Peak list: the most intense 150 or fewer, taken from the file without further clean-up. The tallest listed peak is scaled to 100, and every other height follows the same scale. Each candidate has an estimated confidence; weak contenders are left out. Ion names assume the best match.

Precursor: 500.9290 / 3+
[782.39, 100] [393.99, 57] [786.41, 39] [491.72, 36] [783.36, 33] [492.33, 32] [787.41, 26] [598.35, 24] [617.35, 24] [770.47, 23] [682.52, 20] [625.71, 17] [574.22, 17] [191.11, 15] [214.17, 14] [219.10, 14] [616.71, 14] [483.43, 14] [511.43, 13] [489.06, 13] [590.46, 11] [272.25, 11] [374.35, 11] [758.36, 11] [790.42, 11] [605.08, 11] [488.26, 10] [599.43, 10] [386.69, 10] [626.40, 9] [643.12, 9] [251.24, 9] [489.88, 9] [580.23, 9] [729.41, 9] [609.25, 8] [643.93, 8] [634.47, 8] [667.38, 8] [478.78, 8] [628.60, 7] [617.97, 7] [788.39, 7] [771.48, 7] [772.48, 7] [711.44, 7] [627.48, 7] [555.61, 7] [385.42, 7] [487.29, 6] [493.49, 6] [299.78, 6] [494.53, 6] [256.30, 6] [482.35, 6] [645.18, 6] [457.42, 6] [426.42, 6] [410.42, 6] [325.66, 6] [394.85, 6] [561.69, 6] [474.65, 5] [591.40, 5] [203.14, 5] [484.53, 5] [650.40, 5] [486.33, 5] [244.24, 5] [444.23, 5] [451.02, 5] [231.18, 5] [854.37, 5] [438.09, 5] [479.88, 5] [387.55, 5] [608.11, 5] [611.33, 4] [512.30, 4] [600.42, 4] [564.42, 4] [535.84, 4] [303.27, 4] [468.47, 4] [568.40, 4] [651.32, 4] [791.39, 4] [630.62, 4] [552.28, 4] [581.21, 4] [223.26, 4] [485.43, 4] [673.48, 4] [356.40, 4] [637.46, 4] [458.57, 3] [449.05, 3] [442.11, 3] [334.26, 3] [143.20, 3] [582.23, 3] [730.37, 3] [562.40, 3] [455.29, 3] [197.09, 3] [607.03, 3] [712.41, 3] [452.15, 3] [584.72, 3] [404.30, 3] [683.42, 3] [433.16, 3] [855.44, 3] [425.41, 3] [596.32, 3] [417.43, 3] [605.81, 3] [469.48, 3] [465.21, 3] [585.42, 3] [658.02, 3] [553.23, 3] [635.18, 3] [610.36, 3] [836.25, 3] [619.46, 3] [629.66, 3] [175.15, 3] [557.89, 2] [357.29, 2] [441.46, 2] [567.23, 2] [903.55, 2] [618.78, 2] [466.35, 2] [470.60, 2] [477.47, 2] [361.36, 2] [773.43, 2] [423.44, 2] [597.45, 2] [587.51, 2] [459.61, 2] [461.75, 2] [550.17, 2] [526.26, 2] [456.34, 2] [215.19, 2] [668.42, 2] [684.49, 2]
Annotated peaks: 175.15 y1 +R; 303.27 y2 +Q; 374.35 y3 +A; 511.43 y4 +H; 598.35 y5 +S; 711.44 y6 +L; 488.26 y8^2 +TY; 625.71 y10^2 +QF; 682.52 y11^2 +L; 251.24 b2 +HL; 790.42 b6; 903.55 b7 +L; 512.30 y4 iso1; 599.43 y5 iso1; 712.41 y6 iso1; 791.39 b6 iso1
Best candidate: HLQFTYLSHAQR (0.99)
Formula: C68H101N21O18
Theoretical neutral mass: 1499.7633 Da
Precursor error: +1.2 ppm
Matched intensity: 13%
Bonds covered: 9 of 11
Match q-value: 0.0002
From protein: NADH dehydrogenase [ubiquinone] 1 beta subcomplex subunit 9 (A0A8W8KG45)
Observed mass: 1499.765 Da
Residues the ladder does not order: Q3-F4, T5-Y6

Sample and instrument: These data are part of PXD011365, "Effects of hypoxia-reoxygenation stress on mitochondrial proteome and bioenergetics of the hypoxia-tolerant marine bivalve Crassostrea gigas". Material from Magallana gigas was analysed. Experimental condition: material: gill mitochondria; extract: phosphoprotein-enriched mitochondrial proteins. Enzyme: trypsin. Fragment tolerance: 0.5 m/z.